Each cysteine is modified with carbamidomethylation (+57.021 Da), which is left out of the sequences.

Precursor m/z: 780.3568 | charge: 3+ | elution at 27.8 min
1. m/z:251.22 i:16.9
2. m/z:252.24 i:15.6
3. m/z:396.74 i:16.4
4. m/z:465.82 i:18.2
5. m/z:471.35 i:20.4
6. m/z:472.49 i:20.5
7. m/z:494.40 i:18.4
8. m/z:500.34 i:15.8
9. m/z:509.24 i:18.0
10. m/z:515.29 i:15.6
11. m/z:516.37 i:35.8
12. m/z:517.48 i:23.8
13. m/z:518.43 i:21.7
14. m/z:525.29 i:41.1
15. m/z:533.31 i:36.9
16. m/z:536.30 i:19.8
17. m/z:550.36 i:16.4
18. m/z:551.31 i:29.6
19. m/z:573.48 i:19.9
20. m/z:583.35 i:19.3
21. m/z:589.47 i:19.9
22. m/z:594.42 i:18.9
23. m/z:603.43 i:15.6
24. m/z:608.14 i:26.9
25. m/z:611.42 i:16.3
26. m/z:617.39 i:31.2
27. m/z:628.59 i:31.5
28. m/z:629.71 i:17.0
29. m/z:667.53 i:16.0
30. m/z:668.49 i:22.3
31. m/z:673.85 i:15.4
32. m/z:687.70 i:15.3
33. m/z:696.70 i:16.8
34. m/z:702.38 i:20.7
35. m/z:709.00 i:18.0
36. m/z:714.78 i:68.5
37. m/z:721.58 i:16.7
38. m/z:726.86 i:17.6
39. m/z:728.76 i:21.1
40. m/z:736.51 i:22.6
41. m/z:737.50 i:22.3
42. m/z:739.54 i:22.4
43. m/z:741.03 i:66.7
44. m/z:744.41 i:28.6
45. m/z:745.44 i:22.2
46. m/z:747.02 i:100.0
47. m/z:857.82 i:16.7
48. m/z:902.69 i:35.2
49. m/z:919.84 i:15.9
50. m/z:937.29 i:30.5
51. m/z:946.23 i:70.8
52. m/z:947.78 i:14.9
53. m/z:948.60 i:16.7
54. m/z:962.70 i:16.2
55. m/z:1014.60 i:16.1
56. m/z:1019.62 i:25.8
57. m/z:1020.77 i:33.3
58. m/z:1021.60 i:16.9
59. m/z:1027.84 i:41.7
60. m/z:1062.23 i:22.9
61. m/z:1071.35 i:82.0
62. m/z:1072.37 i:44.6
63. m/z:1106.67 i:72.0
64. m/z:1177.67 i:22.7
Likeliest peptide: TPSYSTSSHTIASGGNYTEHNK
Estimated probability: 99%
Not ruled out: none found
Modified residues: none | Theoretical neutral mass: 2338.0462 Da | Error: +1.0 ppm | Explained intensity: 43% | From protein: Vacuolar zinc transporter COT1 (COT1, P32798) | Taxon: Saccharomyces cerevisiae | Neutral mass: 2338.049 Da
Peak assignments:
b10²⁺: 525.29
b5: 536.30
y11²⁺: 589.47
y5-NH3: 611.42
b12²⁺: 617.39
y5: 628.59
y5 isotope: 629.71
y13²⁺: 696.70
y20³⁺: 714.78
y21³⁺: 747.02
y17²⁺: 902.69
y18²⁺: 946.23
b9: 948.60
y8 or b19-H2O²⁺: 962.70
y9: 1019.62
y19²⁺: 1027.84
y20²⁺: 1071.35
y10: 1106.67
y11: 1177.67

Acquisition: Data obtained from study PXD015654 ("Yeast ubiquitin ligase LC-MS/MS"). The origin of the sample is Saccharomyces cerevisiae. SILAC light/heavy Lys/Arg cultures mixed 1:1, glass-bead lysis under denaturing conditions, Ni-NTA enrichment of ubiquitin conjugates, 10% SDS-PAGE gel slices, in-gel trypsin digestion; LC-MS/MS on LTQ Orbitrap Velos. Recorded for this sample: material: cells; medium: synthetic complete medium (SILAC light/heavy); time: early logarithmic phase. Peptides were generated by digestion with trypsin. The measurements used LTQ Orbitrap Velos as the mass spectrometer and CID for fragmentation. MS2 resolution: low (0.5 m/z tolerance).